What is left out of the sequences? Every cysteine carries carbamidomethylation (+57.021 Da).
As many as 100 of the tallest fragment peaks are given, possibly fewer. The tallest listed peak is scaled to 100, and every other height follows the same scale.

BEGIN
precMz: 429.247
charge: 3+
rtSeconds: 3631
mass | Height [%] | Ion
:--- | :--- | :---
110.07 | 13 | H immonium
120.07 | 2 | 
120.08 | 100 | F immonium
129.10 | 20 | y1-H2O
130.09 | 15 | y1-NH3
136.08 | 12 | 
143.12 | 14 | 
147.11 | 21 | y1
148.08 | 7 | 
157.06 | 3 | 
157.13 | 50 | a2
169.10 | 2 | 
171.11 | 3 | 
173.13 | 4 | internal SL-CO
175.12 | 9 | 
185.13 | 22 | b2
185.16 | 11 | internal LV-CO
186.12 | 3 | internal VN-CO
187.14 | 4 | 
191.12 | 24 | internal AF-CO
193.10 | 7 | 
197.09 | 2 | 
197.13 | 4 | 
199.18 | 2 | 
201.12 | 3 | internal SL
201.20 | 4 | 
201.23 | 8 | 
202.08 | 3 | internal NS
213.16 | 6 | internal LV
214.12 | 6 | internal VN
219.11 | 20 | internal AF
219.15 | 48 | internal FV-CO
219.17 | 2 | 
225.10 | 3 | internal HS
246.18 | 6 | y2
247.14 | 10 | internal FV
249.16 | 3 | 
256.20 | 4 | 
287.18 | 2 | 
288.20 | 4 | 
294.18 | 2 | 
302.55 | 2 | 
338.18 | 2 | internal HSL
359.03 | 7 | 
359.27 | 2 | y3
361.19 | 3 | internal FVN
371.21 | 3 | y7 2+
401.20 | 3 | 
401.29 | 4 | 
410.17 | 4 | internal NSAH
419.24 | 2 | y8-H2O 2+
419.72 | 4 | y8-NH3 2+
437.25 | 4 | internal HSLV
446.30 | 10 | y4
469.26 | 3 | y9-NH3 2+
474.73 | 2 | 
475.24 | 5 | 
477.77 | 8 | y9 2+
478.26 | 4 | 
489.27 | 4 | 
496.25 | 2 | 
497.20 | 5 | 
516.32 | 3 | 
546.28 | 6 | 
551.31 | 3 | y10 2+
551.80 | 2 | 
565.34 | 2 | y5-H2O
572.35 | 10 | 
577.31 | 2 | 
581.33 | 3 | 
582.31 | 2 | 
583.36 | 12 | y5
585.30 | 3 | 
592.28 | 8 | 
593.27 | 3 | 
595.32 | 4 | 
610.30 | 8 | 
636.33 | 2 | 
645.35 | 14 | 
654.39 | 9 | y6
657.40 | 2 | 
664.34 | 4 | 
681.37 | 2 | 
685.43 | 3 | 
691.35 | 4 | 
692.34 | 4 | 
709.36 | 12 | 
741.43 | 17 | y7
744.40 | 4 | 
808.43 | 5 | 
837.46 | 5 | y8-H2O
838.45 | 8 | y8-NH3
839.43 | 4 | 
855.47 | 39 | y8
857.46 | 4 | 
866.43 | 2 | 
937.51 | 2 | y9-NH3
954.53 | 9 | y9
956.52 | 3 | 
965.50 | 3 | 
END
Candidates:
1) LAFVNSAHSLVK (confidence 99%)
PTMs: none; Monoisotopic mass: 1284.7190 Da; Intensity explained: 67%; Bond coverage: 10 of 11; Stretches of unproven order: L1-A2

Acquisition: The sample was sourced from Tenebrio molitor. The sample: material: ovary; time: 1 days post-eclosion. Enzyme: trypsin. Mass spectrometer: Q Exactive HF. Fragmentation method: HCD.